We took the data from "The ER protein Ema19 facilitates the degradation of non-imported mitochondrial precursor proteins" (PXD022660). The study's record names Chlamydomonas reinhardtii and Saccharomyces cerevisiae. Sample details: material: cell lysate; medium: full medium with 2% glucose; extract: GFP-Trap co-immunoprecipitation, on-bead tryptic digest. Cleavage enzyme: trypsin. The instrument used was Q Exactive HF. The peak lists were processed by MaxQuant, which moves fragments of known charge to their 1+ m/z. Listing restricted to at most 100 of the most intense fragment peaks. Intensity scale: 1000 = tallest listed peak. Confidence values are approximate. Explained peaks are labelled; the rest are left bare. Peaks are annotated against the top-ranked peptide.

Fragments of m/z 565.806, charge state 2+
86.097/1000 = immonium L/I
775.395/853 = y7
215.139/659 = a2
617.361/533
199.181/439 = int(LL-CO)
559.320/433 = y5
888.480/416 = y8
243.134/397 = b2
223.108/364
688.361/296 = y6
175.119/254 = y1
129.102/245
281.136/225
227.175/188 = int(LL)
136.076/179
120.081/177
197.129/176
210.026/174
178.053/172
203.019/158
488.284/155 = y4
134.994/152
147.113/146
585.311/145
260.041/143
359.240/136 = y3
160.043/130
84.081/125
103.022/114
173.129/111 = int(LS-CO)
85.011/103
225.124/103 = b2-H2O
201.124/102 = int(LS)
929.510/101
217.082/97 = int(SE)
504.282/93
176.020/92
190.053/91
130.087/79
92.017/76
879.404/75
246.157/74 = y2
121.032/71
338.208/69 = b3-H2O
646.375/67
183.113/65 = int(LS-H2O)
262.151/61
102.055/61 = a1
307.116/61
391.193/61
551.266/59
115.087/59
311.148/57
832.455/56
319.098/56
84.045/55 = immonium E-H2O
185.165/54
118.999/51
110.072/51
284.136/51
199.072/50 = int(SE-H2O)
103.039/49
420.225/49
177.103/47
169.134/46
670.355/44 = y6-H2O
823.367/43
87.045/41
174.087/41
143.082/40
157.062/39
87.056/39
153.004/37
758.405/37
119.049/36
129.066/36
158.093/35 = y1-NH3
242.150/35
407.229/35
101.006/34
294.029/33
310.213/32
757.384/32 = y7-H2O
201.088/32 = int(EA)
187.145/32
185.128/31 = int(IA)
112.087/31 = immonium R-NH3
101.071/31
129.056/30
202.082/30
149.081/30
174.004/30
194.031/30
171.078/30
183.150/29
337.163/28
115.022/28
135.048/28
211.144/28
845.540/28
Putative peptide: ELLSEAEIAR
Probability: 0.99
Monoisotopic mass: 1129.5979 Da; Intensity explained: 51%; Bond coverage: 8 of 9; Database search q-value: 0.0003; Order taken from the database: E1-L2